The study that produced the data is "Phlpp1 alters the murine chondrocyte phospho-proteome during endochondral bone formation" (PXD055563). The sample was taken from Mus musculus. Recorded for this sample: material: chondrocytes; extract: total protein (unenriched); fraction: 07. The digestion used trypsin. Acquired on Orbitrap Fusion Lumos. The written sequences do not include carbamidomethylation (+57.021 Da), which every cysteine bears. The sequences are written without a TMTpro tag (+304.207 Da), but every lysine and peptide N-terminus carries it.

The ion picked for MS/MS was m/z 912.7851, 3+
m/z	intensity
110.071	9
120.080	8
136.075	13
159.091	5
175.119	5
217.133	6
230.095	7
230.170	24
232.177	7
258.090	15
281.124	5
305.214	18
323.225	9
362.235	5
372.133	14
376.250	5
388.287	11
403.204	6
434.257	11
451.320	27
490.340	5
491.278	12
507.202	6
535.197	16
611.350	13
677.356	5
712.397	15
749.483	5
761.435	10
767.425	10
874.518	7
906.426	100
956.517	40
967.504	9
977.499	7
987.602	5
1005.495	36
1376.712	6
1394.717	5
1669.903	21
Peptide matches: {"GEWNDVPCNYQLPFTCK": "99%"}
Formula: C110[13C]14H184N26[15N]4O35S2
Calculated mass: 2735.3333 Da
Explained intensity: 66%
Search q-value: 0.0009
Protein's organism: Mus musculus
Observed mass: 2735.333 Da
Order not fixed by the main ion series: N4-D5, P7-L12, P13-F14
Ions assigned: 906.426 is b5, 956.517 is y5, 1005.495 is b6, 451.320 is y1, 305.214 is whole tag, 535.197 is PCNY internal, 258.090 is PC internal, 712.397 is y3, 372.133 is PCN internal, 136.075 is imm. Y, 611.350 is y2, 491.278 is b2, 120.080 is imm. F, 230.095 is PC-CO internal, 977.499 is a6, 159.091 is imm. W, 362.235 is b1, 677.356 is b3